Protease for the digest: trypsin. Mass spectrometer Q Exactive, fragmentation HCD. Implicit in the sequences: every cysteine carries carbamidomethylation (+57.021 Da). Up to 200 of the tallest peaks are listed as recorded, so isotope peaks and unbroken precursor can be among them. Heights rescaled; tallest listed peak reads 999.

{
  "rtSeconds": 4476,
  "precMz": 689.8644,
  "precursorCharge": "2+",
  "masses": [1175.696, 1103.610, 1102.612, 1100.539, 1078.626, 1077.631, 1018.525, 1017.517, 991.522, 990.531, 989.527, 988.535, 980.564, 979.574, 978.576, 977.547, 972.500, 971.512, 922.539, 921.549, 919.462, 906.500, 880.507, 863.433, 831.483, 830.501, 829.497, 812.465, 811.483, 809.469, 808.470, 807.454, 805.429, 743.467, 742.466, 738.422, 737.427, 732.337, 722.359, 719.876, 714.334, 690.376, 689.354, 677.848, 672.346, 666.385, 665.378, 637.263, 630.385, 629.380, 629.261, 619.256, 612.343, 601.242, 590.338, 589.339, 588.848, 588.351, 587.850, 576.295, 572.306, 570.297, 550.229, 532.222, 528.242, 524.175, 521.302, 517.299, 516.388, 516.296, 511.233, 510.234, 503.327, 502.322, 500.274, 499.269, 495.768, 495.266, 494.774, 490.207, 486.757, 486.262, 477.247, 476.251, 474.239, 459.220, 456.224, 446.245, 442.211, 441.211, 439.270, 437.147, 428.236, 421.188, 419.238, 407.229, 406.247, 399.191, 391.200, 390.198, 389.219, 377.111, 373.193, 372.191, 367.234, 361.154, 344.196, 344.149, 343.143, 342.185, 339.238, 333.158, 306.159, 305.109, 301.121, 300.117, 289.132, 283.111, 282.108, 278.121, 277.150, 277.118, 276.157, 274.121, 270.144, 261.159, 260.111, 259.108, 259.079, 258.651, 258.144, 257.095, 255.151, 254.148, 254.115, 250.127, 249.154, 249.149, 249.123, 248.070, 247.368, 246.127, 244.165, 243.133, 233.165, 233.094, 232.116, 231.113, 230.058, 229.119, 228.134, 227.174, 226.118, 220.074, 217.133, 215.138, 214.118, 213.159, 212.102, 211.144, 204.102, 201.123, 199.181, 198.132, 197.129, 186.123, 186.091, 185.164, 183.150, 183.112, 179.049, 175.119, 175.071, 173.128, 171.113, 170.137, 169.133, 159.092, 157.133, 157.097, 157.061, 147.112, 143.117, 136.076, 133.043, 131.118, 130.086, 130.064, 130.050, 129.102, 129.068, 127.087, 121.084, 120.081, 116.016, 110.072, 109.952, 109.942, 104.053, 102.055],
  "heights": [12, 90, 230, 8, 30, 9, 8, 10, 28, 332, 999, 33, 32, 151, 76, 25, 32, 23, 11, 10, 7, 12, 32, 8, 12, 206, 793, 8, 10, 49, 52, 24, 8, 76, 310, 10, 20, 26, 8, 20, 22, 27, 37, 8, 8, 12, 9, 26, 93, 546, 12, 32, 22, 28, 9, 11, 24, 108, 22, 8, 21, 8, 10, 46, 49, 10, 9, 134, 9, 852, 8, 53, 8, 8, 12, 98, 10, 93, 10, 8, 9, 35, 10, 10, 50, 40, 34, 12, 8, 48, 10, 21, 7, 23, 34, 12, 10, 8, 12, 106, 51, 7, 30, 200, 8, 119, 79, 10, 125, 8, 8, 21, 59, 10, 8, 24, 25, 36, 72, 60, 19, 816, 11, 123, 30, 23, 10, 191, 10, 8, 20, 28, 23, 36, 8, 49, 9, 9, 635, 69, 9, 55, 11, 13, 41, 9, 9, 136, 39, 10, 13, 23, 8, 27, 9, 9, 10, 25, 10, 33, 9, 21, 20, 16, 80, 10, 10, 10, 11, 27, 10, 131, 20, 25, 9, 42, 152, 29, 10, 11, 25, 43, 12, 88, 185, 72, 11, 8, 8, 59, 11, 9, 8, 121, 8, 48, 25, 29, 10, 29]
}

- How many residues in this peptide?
  The peptide is 11 residues long.

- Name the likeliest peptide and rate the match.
  EFICSILPIMR
Probability: 0.99
Alternatives: nothing close

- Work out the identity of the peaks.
  y_1+ 175.119; y_2+ 306.159; y_4+ 516.296; y_5+ 629.380; y_6+ 742.466; y_7+ 829.497; y_8+ 989.527; y_8++ 495.266; y_9+ 1102.612; b_2+ 277.118; b_3+ 390.198; b_4+ 550.229; b_5+ 637.263; b_7+ 863.433; y_2-NH3+ 289.132; y_4-NH3+ 499.269; y_7-H2O+ 811.483; y_7-NH3+ 812.465; y_7-H2O++ 406.247; y_8-H2O+ 971.512; y_8-NH3+ 972.500; y_8-H2O++ 486.262; y_8-NH3++ 486.757; b_2-H2O+ 259.108; b_3-H2O+ 372.191; b_4-H2O+ 532.222; b_5-H2O+ 619.256; b_6-H2O+ 732.337; a_1+ 102.055; a_2+ 249.123; internal SI-CO 173.128; internal SI-H2O 183.112; internal LP-CO 183.150; internal IL-CO 199.181; internal SI 201.123; internal LP 211.144; internal CS-CO 220.074; internal IL 227.174; internal CS-H2O 230.058; internal FI-CO 233.165; internal IC-CO 246.127; internal CS 248.070; internal FI 261.159; internal IC 274.121; internal PIM 342.185; internal ICS-H2O 343.143; internal ICS 361.154; internal FIC 421.188; internal ICSI 474.239; imm. M 104.053; imm. F 120.081; imm. C(cam) 133.043; imm. F 13C 121.084; a_2+ 13C 250.127; b_2-H2O+ 13C 260.111; b_2+ 13C 278.121; internal ICS-H2O 13C 344.149; b_3-H2O+ 13C 373.193; b_3+ 13C 391.200; y_8++ 13C 495.768; y_4-NH3+ 13C 500.274; y_4+ 13C 517.299; y_5+ 13C 630.385; y_6+ 13C 743.467; y_7+ 13C 830.501; y_8+ 13C 990.531; y_9+ 13C 1103.610

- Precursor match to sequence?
  The mass error is -0.4 ppm, as the calculated m/z is 689.8647.

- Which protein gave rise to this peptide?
  Uncharacterized protein (PSYICH_LOCUS2424, A0A9P0CIP7), residues 180 to 190.

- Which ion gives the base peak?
  m/z 989.527 is identified as y_8+, representing the last 8 residues (CSILPIMR), charge 1+.

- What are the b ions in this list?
  b2, b3, b4, b5 and b7.